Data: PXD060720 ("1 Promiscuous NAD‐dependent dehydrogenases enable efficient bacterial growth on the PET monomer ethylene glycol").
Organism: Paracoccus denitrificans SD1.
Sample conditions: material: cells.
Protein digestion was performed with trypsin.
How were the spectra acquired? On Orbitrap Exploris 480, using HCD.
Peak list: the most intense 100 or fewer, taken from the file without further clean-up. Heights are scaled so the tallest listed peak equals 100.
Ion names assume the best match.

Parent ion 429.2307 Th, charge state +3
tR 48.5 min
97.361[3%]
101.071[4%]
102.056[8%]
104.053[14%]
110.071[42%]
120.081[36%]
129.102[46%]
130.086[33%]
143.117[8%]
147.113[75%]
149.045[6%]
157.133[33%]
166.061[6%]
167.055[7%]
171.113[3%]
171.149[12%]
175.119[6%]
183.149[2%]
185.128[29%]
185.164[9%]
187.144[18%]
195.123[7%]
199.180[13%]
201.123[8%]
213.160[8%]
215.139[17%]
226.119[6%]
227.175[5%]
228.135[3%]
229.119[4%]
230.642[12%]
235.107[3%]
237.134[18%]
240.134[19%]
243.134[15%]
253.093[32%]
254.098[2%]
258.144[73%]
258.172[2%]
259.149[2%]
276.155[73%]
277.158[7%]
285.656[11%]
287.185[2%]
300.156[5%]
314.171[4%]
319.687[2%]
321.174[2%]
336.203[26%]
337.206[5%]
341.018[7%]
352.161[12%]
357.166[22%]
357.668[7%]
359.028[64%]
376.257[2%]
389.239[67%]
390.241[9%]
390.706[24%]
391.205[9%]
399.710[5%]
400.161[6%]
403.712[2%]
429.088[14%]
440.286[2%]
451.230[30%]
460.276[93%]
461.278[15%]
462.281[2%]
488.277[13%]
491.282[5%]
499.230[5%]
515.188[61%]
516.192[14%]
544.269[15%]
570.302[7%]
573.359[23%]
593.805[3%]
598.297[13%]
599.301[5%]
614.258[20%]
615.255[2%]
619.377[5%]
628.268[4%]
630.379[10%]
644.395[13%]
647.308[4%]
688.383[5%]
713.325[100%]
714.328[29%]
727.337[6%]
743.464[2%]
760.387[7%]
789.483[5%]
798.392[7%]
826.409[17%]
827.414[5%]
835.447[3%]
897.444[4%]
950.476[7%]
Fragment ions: 147.113 [y1 +K], 276.155 [y2 +E], 389.239 [y3 +I], 195.123 [y3²⁺], 460.276 [y4 +A], 230.642 [y4²⁺], 573.359 [y5 +L], 287.185 [y5²⁺], 688.383 [y6 +D], 835.447 [y7 +F], 950.476 [y8 +D], 544.269 [y9²⁺ +H], 593.805 [y10²⁺ +V], 336.203 [b3 +VVH], 451.230 [b4 +D], 226.119 [b4²⁺], 598.297 [b5 +F], 713.325 [b6 +D], 357.166 [b6²⁺], 826.409 [b7 +L], 897.444 [b8 +A], 129.102 [y1-H2O], 130.086 [y1-NH3], 258.144 [y2-H2O], 171.149 [a2], 570.302 [a5], 157.133 [internal LA-CO], 185.128 [internal LA], 201.123 [internal DL-CO], 215.139 [internal IE-CO], 229.119 [internal DL], 237.134 [internal VH], 243.134 [internal IE], 253.093 [internal HD], 300.156 [internal DLA], 314.171 [internal AIE], 352.161 [internal VHD], 400.161 [internal HDF], 499.230 [internal VHDF], 515.188 [internal HDFD], 102.056 [E immonium], 110.071 [H immonium], 120.081 [F immonium], 254.098 [internal HD isotope], 259.149 [y2-H2O isotope], 277.158 [y2 isotope], 337.206 [b3 isotope], 357.668 [b6²⁺ isotope], 390.241 [y3 isotope], 461.278 [y4 isotope], 462.281 [y4 2nd isotope], 516.192 [internal HDFD isotope], 599.301 [b5 isotope], 714.328 [b6 isotope], 827.414 [b7 isotope]
Sequence: VVHDFDLAIEK (firm, 99%)
Modifications: none
Formula: C59H92N14O18
Error: -0.9 ppm
Share of listed intensity explained: 76%
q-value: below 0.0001
Species: Paracoccus denitrificans
Order not fixed by the main ion series: none